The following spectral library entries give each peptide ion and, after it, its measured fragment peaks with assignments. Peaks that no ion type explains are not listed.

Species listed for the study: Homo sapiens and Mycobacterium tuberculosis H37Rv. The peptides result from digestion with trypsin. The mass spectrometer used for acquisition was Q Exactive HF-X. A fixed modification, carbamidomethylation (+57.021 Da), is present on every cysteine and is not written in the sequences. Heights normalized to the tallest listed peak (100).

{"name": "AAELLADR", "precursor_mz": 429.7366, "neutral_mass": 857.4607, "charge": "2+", "MZ": [102.06, 112.09, 115.09, 143.08, 158.09, 175.12, 244.13, 272.12, 273.12, 290.14, 361.18, 474.27, 587.35, 698.38, 716.40, 787.43], "rel_int": [24, 9, 51, 59, 12, 100, 8, 33, 8, 9, 37, 57, 52, 9, 38, 7], "ion": ["Imm-E", "Imm-R-NH3", "a(2)", "b(2)", "y(1)-NH3", "y(1)", "a(3)", "b(3)", "y(2)-NH3", "y(2)", "y(3)", "y(4)", "y(5)", "y(6)-H2O", "y(6)", "y(7)"]}
Match confidence: 99%

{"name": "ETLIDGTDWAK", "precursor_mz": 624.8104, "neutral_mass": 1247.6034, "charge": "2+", "MZ": [102.06, 129.10, 130.09, 147.11, 159.09, 201.12, 203.10, 213.09, 218.15, 231.10, 326.17, 344.18, 404.23, 677.32, 774.34, 792.35, 905.44], "rel_int": [17, 31, 10, 22, 64, 15, 9, 32, 14, 16, 23, 9, 16, 10, 8, 100, 35], "ion": ["a(1)", "y(1)-H2O", "y(1)-NH3", "y(1)", "Imm-W", "y(2)-NH3", "a(2)", "b(2)-H2O", "y(2)", "b(2)", "b(3)-H2O", "b(3)", "y(3)", "y(6)", "y(7)-H2O", "y(7)", "y(8)"]}
Match confidence: 99%